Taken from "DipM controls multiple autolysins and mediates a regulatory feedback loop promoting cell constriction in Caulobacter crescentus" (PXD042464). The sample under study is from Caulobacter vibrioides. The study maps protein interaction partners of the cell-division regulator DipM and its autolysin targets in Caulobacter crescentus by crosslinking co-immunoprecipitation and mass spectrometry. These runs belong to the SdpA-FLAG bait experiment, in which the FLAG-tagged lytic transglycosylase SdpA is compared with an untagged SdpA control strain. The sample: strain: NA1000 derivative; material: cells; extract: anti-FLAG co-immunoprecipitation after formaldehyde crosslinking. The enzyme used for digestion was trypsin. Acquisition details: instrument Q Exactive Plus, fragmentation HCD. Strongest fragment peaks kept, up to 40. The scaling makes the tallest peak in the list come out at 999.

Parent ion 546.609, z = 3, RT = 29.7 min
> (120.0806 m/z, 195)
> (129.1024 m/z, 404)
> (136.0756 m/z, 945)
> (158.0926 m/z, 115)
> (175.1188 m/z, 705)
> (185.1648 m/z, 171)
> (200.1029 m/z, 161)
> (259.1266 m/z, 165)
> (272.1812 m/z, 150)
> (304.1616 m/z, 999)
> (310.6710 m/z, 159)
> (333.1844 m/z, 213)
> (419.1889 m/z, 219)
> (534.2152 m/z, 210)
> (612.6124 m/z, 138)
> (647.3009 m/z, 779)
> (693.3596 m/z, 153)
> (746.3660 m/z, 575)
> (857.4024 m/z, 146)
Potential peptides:
* SSKNIYAQVIDDER: almost certain
Calculated mass: 1636.8057 Da
Intensity explained: 76%
Bonds covered: 7 of 13
From protein: Large ribosomal subunit protein uL18 (rplR, B8H4F0)
Species: Caulobacter vibrioides
Precursor neutral mass: 1636.805 Da
Residues the ladder does not order: S1-Y6, A7-Q8
Marked peaks:
ion	m/z
imm(Y)	136.08
y1-17	158.09
y1	175.12
b4-18^2	200.10
y2	304.16
y3	419.19
y4	534.22
y5	647.30
b6	693.36
y6	746.37
y7-17	857.40